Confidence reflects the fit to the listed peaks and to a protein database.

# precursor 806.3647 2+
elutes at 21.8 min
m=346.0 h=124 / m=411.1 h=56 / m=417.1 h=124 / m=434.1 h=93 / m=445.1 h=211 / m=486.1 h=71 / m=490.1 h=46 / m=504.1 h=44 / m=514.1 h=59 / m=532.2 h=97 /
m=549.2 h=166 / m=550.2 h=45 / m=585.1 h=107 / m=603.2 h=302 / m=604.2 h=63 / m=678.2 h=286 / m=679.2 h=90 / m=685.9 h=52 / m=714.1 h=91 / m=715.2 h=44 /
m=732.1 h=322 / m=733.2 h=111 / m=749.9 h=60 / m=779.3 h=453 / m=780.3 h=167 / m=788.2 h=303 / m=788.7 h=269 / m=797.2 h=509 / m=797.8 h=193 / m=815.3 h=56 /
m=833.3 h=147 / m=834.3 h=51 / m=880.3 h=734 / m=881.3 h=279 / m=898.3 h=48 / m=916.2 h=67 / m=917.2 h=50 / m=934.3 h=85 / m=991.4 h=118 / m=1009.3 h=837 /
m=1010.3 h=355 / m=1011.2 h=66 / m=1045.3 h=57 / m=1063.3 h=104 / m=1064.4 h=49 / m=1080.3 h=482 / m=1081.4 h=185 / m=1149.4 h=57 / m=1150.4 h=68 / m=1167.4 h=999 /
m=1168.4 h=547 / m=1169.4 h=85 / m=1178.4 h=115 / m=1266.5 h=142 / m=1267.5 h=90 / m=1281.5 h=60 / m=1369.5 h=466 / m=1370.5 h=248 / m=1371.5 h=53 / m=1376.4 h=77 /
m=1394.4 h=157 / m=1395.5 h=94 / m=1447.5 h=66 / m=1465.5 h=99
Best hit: IECVSAETTEDCIAK
ID confidence: high, 99%
Chemical formula: C65H110N16O27S2; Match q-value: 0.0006; Taxon: Homo sapiens; Precursor neutral mass: 1610.715 Da
Identified fragments:
m=346.0 h=124 <b(3)> / m=411.1 h=56 <?> / m=417.1 h=124 <a(4) or y(4)-NH3> / m=434.1 h=93 <y(4)> / m=445.1 h=211 <b(4)> / m=486.1 h=71 <?> / m=490.1 h=46 <?> / m=504.1 h=44 <a(5)> / m=514.1 h=59 <b(5)-H2O> / m=532.2 h=97 <b(5)> /
m=549.2 h=166 <y(5)> / m=550.2 h=45 <y(5) iso1> / m=585.1 h=107 <b(6)-H2O> / m=603.2 h=302 <b(6)> / m=604.2 h=63 <b(6) iso1> / m=678.2 h=286 <y(6)> / m=679.2 h=90 <y(6) iso1> / m=685.9 h=52 <?> / m=714.1 h=91 <b(7)-H2O> / m=715.2 h=44 <?> /
m=732.1 h=322 <b(7)> / m=733.2 h=111 <b(7) iso1> / m=749.9 h=60 <y(14)++> / m=779.3 h=453 <y(7)> / m=780.3 h=167 <y(7) iso1> / m=788.2 h=303 <?> / m=788.7 h=269 <?> / m=797.2 h=509 <prec-H2O++> / m=797.8 h=193 <?> / m=815.3 h=56 <b(8)-H2O> /
m=833.3 h=147 <b(8)> / m=834.3 h=51 <b(8) iso1> / m=880.3 h=734 <y(8)> / m=881.3 h=279 <y(8) iso1> / m=898.3 h=48 <?> / m=916.2 h=67 <b(9)-H2O> / m=917.2 h=50 <b(9)-H2O iso1> / m=934.3 h=85 <b(9)> / m=991.4 h=118 <y(9)-H2O> / m=1009.3 h=837 <y(9)> /
m=1010.3 h=355 <y(9) iso1> / m=1011.2 h=66 <?> / m=1045.3 h=57 <b(10)-H2O> / m=1063.3 h=104 <b(10)> / m=1064.4 h=49 <b(10) iso1> / m=1080.3 h=482 <y(10)> / m=1081.4 h=185 <y(10) iso1> / m=1149.4 h=57 <y(11)-H2O> / m=1150.4 h=68 <?> / m=1167.4 h=999 <y(11)> /
m=1168.4 h=547 <y(11) iso1> / m=1169.4 h=85 <?> / m=1178.4 h=115 <b(11)> / m=1266.5 h=142 <y(12)> / m=1267.5 h=90 <y(12) iso1> / m=1281.5 h=60 <b(12)> / m=1369.5 h=466 <y(13)> / m=1370.5 h=248 <y(13) iso1> / m=1371.5 h=53 <?> / m=1376.4 h=77 <b(13)-H2O> /
m=1394.4 h=157 <b(13)> / m=1395.5 h=94 <b(13) iso1> / m=1447.5 h=66 <b(14)-H2O> / m=1465.5 h=99 <b(14)>

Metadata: The sample comes from Homo sapiens. Experimental condition: material: blood serum; extract: polymeric IgA1 fraction. Cleaved with trypsin. Instrument | LTQ Orbitrap Velos. Fragment m/z values are accurate only to about 0.5.